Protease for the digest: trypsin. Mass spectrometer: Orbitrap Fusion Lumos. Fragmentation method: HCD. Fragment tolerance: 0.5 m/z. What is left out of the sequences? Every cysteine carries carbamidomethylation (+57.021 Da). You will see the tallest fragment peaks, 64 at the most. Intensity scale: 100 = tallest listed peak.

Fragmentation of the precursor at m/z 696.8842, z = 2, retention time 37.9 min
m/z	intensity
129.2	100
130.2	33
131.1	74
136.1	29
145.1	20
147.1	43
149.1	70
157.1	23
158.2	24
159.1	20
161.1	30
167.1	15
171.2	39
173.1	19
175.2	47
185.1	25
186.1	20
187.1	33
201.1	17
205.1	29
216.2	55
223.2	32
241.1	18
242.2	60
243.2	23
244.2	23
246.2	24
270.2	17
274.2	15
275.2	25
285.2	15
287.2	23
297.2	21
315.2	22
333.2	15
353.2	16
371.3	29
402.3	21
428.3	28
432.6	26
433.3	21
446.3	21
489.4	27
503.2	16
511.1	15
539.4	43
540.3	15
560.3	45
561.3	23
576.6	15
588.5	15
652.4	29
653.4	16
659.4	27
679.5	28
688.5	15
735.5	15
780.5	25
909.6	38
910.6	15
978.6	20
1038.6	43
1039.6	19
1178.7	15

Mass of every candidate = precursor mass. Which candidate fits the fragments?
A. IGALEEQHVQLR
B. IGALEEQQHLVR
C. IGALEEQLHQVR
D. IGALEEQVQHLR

The answer is C. Matched b and y fragment ions: 9 for A, 10 for B, 12 for C and 8 for D.

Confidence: near certain, 99%
Peak labels:
* 157.1 = y1-H2O
* 158.2 = y1-NH3
* 171.2 = b2
* 175.2 = y1
* 242.2 = b3
* 274.2 = y2
* 402.3 = y3
* 539.4 = y4
* 540.3 = y4 iso1
* 560.3 = b10^2+
* 576.6 = y9^2+
* 652.4 = y5
* 653.4 = y5 iso1
* 780.5 = y6
* 909.6 = y7
* 910.6 = y7 iso1
* 1038.6 = y8
* 1039.6 = y8 iso1